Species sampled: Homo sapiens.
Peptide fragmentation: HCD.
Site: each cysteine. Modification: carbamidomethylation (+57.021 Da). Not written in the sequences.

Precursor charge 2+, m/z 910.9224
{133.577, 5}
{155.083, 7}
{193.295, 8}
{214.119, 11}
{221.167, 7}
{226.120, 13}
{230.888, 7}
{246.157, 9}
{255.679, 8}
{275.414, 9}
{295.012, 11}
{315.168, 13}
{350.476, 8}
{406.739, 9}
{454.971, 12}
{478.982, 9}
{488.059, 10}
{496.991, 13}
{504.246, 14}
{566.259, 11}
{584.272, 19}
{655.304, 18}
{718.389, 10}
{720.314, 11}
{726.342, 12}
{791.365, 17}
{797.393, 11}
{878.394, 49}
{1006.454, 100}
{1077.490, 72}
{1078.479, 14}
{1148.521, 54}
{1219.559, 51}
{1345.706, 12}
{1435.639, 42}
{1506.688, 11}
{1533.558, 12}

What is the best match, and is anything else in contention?
1) ATAAASEAAAGASATDEEAR (near certain, 99%)

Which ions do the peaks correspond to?
155.083 b2-H2O | 214.119 int(AAA) | 226.120 b3-H2O | 246.157 y2 | 315.168 b4 | 504.246 y4 | 566.259 y12-NH3^2 | 584.272 b7-H2O | 655.304 b8-H2O | 720.314 y6 | 726.342 b9-H2O | 791.365 y7 | 797.393 b10-H2O | 878.394 y8 | 1006.454 y10 | 1077.490 y11 | 1148.521 y12 | 1219.559 y13 | 1435.639 y15 | 1506.688 y16

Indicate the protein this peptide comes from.
Ubiquitin-associated domain-containing protein 1 (UBAC1, Q9BSL1), residues 252 to 271.